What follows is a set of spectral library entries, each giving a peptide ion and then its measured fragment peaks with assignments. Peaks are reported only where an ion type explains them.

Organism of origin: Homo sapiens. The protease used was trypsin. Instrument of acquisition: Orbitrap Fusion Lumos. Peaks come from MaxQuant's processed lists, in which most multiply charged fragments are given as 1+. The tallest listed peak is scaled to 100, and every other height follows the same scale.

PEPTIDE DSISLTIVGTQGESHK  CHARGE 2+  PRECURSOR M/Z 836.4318
101.070,12 = imm Q
129.102,28 = y1-18
147.113,19 = y1
201.124,15 = internal SI
203.067,11 = b2
225.099,19 = internal SH
298.141,20 = b3-18
302.172,14 = internal SLT
354.179,53 = y3-17
371.204,18 = y3
385.172,33 = b4-18
403.185,22 = b4
599.310,16 = b6-18
843.400,75 = y8
924.449,11 = y9-18
942.469,100 = y9
1055.558,46 = y10
1156.598,47 = y11
1356.708,12 = y13
Match confidence: firm, 99%